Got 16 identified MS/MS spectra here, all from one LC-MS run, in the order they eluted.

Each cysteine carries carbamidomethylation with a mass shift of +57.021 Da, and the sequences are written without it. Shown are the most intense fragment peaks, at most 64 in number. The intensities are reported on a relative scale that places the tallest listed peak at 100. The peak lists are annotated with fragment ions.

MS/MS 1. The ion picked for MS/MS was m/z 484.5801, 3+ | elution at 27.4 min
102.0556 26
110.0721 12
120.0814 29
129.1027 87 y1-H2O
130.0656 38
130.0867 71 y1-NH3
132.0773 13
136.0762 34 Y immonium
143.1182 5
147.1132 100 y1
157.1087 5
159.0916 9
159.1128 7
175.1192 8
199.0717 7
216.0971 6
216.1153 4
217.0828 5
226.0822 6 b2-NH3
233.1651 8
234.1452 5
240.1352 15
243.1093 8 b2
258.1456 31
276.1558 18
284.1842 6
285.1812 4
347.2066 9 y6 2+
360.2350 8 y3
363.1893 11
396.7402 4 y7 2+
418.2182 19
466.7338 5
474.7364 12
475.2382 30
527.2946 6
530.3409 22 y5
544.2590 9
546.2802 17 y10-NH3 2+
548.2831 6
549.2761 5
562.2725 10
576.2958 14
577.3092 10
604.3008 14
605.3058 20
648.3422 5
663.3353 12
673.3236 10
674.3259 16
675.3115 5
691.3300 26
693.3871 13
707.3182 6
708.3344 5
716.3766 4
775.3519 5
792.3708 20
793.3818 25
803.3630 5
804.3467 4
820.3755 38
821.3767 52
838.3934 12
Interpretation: NQTNSDVYGIGRK
Certainty: 0.99
Probable co-eluting peptide: RFNWSEK (2+, m/z 483.74): y2 276.1558, y3 363.1893, b3 418.2182, b4 604.3008, b5 691.3300, b6 820.3755

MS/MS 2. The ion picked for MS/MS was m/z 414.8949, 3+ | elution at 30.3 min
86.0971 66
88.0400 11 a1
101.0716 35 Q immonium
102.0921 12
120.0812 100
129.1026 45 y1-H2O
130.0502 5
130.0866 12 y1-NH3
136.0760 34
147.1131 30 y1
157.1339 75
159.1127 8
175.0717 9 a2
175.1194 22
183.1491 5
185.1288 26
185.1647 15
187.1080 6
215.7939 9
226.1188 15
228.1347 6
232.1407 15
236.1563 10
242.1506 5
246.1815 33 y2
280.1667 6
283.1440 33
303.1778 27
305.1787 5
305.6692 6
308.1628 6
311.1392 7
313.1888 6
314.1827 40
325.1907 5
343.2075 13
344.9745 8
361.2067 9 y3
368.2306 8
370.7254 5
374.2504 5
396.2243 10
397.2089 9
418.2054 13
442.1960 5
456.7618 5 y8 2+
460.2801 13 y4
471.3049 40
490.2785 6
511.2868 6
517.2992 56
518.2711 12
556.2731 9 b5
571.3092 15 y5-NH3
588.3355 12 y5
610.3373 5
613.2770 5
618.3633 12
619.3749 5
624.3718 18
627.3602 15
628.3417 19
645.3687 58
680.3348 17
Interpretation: DSKPQVQVDVK
Certainty: 0.90
Probable co-eluting peptide: KVADPLFPARK (3+, m/z 414.58): y3 374.2504, y4 471.3049, b5 511.2868, b6 624.3718

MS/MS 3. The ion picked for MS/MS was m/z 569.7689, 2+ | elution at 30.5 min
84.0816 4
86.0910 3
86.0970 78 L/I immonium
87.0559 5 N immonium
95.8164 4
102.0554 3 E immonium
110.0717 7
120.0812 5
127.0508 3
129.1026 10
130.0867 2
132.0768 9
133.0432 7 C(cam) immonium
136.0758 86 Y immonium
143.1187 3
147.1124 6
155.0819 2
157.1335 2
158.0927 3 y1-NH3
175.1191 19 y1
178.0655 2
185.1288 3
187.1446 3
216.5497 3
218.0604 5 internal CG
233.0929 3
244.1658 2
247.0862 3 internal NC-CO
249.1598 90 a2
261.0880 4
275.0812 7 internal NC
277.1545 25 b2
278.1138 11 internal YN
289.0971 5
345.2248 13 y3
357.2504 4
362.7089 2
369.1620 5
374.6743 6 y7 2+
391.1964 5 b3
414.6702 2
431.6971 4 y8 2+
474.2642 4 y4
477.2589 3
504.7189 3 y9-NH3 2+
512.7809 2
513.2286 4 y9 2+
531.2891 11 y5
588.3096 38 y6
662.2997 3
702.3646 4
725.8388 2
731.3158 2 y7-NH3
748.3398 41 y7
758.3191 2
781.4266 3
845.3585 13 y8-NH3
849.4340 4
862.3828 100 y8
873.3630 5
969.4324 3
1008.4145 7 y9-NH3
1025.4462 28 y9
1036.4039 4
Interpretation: IYNCGGEGIR
Certainty: 0.99

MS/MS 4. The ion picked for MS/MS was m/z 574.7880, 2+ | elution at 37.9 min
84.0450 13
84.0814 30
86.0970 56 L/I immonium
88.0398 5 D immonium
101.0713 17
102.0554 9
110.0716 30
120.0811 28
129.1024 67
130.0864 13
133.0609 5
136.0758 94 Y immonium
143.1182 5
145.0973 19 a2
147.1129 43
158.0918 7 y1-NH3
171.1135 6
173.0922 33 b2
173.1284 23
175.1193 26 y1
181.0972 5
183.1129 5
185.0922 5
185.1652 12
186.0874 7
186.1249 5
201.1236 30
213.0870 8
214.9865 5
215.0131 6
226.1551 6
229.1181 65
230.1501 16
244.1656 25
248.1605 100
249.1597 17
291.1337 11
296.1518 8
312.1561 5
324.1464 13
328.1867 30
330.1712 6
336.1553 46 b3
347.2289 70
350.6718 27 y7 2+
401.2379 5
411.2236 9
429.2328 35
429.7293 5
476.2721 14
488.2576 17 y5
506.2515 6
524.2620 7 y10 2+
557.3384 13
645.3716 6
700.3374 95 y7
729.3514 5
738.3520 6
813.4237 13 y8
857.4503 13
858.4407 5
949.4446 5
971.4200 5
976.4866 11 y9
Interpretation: TAYLPDNAAGR
Certainty: 0.99

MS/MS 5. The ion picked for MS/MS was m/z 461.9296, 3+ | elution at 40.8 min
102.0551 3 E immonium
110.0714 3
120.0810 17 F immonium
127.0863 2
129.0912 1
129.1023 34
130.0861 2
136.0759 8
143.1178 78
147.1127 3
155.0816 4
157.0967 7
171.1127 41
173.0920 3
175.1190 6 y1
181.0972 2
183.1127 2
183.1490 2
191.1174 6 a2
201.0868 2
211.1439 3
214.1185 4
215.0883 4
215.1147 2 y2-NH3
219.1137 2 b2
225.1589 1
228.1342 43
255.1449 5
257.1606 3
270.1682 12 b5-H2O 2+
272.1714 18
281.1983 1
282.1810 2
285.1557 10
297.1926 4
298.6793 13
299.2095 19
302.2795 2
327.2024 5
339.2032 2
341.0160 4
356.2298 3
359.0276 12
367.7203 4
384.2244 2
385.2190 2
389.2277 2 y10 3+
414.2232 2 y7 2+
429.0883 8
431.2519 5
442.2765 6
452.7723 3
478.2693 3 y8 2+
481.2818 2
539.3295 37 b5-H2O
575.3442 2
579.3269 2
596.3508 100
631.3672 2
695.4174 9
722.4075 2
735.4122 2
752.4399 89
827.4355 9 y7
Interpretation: FAPLKPEQIQGR
Certainty: 0.90
Probable co-eluting peptide: AVGVGPGIPR (2+, m/z 461.78): b2 171.1127, b3 228.1342, y2 272.1714, b4 327.2024, b5 384.2244, y4 442.2765, y6 596.3508, y7 695.4174, y8 752.4399

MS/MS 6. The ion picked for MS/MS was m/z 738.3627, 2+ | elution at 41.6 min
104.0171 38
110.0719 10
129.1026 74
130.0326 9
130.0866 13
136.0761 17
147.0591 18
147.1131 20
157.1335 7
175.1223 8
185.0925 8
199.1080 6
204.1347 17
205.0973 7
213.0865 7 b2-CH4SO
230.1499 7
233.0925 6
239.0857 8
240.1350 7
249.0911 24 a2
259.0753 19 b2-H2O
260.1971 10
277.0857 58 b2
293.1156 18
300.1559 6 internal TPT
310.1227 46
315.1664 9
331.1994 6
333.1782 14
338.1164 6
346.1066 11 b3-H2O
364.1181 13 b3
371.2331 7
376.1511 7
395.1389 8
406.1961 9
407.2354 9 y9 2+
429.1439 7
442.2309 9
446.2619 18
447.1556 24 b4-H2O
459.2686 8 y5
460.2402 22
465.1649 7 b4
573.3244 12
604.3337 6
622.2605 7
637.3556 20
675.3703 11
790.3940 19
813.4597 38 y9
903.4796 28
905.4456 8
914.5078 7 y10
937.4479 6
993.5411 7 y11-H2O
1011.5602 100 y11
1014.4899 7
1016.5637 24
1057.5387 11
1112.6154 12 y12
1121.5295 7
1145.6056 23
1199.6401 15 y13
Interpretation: M(+15.99)ESTPTPSAVAAAAR
Certainty: 0.99
Probable co-eluting peptide: TTKEIIDASQELK (2+, m/z 738.40): y1 147.1131, y2 260.1971, b3 331.1994, b4 460.2402, b5 573.3244, y5 604.3337, y6 675.3703, y7 790.3940, y8 903.4796, y9 1016.5637, y10 1145.6056

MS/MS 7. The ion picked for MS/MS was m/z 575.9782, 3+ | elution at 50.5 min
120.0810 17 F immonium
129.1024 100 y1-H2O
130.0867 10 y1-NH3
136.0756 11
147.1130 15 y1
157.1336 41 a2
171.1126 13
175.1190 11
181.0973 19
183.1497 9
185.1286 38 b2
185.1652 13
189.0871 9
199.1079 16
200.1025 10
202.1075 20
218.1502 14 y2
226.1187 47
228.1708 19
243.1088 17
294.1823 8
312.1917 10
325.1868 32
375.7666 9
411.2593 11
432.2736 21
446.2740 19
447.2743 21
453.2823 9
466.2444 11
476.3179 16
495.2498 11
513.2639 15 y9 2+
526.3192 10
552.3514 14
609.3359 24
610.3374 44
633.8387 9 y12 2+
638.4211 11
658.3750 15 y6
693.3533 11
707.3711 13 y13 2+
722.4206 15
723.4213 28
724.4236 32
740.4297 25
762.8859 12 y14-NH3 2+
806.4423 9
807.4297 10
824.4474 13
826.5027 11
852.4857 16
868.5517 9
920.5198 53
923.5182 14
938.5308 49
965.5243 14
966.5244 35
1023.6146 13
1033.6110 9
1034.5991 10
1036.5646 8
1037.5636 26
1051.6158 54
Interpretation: IAQFAGIEHTPETIAK
Certainty: 0.99

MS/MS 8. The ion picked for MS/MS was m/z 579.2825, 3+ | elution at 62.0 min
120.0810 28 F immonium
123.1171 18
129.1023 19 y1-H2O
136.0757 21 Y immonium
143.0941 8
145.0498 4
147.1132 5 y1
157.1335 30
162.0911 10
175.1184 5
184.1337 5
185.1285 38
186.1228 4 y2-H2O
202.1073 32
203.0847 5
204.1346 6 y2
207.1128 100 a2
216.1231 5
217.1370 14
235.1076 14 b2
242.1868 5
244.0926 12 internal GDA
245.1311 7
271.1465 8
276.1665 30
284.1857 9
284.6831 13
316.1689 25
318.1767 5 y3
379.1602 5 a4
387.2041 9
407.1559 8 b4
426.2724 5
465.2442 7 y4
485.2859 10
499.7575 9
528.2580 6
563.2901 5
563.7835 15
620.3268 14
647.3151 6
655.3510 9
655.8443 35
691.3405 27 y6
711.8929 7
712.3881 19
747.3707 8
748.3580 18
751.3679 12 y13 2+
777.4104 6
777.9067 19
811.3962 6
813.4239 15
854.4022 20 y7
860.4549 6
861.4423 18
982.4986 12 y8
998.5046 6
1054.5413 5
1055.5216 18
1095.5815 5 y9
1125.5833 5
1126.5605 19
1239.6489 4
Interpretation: SFGDAYLKYPEFNGK
Certainty: 0.99
Probable co-eluting peptide: IAMLAIAGHLTQQNTR (3+, m/z 579.99): y1 175.1184, b2 185.1285, y2 276.1665, b3 316.1689, y6 747.3707, y7 860.4549, y9 1054.5413

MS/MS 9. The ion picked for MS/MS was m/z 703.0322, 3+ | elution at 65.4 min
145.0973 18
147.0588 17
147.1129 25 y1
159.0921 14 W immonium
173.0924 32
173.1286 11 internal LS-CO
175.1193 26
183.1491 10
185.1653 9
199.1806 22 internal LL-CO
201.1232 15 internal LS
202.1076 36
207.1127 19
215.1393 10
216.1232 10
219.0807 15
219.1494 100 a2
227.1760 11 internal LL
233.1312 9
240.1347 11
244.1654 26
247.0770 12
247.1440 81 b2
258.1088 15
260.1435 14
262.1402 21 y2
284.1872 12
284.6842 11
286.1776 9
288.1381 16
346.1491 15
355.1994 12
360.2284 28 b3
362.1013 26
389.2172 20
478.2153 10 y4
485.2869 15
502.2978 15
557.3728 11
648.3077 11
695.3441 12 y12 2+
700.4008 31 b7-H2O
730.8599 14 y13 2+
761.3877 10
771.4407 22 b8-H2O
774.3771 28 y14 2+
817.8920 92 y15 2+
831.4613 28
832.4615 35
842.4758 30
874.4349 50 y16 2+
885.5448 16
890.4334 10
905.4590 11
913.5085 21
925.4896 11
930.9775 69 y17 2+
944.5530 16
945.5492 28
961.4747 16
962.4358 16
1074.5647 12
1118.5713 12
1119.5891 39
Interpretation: FVLLSSAAVTRPNWSSEDK
Certainty: 0.99

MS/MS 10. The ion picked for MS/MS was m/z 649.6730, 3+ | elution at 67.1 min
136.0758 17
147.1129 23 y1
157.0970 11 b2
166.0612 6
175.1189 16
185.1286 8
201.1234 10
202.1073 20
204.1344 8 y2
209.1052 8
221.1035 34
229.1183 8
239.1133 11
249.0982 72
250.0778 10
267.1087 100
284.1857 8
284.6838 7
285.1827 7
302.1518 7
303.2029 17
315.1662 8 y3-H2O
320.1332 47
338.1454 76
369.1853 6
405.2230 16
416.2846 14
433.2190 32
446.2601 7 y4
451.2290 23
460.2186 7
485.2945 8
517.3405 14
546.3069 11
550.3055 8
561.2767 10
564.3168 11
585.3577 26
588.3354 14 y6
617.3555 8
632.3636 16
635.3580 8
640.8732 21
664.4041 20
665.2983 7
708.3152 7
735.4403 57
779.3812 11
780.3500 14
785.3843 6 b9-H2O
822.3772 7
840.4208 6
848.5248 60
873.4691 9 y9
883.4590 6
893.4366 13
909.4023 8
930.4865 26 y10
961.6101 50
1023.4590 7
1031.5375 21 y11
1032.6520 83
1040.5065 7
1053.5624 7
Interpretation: GVSSTGSVQITGGDLAALEGK
Certainty: 0.90
Probable co-eluting peptide: EHALLAFTLGVK (2+, m/z 649.88): b2 267.1087, y3 303.2029, b3 338.1454, y4 416.2846, b4 451.2290, b5 564.3168, y6 664.4041, y7 735.4403, y8 848.5248, y9 961.6101, y10 1032.6520

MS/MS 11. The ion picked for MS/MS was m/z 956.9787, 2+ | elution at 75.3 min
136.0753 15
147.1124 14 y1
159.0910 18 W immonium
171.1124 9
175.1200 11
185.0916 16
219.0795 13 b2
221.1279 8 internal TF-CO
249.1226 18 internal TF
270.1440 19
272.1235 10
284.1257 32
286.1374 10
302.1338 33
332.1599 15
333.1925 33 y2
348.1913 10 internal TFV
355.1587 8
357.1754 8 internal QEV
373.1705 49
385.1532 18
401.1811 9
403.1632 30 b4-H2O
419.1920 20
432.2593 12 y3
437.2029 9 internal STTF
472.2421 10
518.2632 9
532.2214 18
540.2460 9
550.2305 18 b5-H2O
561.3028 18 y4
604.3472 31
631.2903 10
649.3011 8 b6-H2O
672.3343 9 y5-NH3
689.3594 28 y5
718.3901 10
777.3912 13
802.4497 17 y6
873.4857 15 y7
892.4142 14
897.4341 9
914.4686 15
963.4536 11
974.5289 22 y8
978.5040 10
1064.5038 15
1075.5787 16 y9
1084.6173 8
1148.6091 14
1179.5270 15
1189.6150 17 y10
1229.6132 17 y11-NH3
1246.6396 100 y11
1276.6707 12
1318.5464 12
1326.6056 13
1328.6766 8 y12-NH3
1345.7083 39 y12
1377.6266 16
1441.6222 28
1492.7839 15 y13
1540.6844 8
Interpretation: MSTTFVGNTTAIQEVWK
Certainty: 0.99
Probable co-eluting peptide: DSVAVDFDTADSTM(+15.99)GPLR (2+, m/z 956.93): y1 175.1200, b3 302.1338, b4 373.1705, b5 472.2421, y7 777.3912, y8 892.4142, y9 963.4536, y10 1064.5038, y11 1179.5270, y12 1326.6056, y13 1441.6222, y14 1540.6844

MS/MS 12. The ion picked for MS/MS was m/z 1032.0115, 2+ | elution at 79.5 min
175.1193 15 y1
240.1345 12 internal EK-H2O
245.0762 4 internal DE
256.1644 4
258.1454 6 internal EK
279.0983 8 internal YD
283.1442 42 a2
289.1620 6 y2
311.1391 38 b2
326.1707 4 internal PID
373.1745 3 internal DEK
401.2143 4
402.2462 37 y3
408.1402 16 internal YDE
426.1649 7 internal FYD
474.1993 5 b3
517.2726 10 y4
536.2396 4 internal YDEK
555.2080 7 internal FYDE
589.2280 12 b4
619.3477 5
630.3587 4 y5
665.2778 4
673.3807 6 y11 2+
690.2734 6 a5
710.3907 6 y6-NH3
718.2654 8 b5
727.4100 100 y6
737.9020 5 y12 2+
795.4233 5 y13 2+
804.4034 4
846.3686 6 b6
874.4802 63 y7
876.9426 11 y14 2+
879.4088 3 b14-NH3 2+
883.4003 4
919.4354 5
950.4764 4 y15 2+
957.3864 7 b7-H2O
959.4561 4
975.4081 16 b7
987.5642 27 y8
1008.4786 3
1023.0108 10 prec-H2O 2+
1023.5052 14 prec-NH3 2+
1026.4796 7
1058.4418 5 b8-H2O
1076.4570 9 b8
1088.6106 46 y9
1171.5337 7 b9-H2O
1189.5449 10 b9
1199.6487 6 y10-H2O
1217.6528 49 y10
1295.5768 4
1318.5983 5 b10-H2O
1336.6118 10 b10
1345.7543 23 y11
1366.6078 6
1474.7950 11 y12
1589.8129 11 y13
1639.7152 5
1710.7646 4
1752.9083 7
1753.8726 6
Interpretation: YFYDEKETLFPIDLNR
Certainty: 0.99

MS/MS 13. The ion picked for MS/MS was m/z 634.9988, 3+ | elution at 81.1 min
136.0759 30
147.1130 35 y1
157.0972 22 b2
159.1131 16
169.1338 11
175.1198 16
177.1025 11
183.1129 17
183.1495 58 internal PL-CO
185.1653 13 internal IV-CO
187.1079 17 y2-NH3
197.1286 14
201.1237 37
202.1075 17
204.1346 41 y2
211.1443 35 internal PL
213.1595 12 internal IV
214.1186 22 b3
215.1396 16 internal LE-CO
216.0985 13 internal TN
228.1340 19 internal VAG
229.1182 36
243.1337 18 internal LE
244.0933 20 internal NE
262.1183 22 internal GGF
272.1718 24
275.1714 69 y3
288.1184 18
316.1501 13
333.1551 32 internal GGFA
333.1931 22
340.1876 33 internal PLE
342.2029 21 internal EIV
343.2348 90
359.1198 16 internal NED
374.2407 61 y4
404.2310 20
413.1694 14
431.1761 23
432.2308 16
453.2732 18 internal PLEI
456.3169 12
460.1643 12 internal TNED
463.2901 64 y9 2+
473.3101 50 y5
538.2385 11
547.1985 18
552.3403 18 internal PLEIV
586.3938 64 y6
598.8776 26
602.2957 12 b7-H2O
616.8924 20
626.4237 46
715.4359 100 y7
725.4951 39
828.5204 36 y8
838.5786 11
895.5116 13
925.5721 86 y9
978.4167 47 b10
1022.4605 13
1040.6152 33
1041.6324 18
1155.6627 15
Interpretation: VGGFASTNEDPLEIVVAGK
Certainty: 0.99
Probable co-eluting peptide: LDSDLVGLIPVK (2+, m/z 634.88): b2 229.1182, b3 316.1501, y3 343.2348, b4 431.1761, y4 456.3169, y6 626.4237, y7 725.4951, y8 838.5786, y11 1155.6627

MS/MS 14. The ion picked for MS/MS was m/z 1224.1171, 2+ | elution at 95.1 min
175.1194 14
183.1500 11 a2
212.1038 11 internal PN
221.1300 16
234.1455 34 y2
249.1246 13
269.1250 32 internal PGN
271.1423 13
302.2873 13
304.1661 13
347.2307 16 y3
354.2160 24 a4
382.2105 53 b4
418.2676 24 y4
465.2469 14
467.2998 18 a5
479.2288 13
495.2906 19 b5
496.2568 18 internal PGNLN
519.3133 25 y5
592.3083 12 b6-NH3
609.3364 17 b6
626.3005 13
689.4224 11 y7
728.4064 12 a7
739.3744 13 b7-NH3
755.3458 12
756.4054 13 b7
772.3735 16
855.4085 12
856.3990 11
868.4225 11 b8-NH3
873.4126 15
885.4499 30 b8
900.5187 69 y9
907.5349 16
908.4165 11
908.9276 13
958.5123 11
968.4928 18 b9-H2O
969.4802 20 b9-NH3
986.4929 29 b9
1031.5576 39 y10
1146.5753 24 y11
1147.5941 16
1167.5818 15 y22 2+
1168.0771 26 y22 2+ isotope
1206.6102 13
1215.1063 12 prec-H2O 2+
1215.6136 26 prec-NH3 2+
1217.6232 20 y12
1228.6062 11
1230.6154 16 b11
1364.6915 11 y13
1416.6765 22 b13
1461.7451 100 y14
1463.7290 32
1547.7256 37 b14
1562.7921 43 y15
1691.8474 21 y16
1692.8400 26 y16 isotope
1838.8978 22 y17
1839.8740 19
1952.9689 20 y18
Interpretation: LPGNLNFETPFADMPNGLTAISK
Certainty: 0.99

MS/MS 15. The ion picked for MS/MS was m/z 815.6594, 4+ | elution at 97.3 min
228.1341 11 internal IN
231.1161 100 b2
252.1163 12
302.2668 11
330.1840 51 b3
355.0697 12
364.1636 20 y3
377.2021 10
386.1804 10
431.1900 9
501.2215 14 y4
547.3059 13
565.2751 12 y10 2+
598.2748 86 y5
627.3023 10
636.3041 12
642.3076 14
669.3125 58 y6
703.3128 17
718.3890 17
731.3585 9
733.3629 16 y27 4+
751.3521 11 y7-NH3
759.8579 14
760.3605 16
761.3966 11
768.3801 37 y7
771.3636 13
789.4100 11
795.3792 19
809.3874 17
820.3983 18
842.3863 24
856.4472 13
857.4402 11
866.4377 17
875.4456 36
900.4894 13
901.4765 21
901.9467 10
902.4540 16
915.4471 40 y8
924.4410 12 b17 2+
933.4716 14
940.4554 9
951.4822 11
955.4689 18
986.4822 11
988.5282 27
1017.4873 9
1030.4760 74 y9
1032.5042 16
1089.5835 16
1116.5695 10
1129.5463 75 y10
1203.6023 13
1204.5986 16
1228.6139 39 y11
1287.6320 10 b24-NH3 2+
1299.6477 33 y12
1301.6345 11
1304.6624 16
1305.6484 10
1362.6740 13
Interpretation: MVVINSPNDFKDVTSEALAVVDFVAPHCGK
Certainty: 0.90

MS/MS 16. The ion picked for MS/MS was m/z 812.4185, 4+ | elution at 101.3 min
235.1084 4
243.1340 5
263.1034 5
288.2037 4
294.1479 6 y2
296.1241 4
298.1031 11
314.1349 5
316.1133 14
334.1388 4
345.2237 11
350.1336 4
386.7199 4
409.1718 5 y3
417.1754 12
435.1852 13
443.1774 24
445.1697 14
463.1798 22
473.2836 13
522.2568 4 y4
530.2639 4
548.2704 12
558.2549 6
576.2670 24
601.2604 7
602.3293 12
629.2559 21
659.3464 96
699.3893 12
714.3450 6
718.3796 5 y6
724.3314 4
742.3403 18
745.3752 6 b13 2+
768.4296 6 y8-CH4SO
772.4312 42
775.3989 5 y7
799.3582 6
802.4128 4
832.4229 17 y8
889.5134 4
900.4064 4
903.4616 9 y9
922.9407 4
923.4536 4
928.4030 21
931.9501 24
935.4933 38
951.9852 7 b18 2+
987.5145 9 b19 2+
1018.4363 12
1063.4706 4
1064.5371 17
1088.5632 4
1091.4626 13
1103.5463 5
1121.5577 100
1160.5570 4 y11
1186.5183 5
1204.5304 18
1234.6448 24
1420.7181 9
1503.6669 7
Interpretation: DKHPEVGWADLIQLASAAAIEQAGGPVIDM(+15.99)K
Certainty: 0.90
Probable co-eluting peptide: EADFIPSEEWLGEYLGEQGLR (3+, m/z 813.39): y2 288.2037, b3 316.1133, y3 345.2237, b4 463.1798, y4 473.2836, b5 576.2670, y5 602.3293, y6 659.3464, y7 772.4312, y8 935.4933, b9 1018.4363, y9 1064.5371, y10 1121.5577, y11 1234.6448, y12 1420.7181, b13 1503.6669

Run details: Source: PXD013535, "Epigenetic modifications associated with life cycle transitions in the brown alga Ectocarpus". The sample derives from Ectocarpus siliculosus. The protein sample was treated with trypsin for digestion. Peptides were fragmented with HCD and the spectra were recorded on Q Exactive HF-X.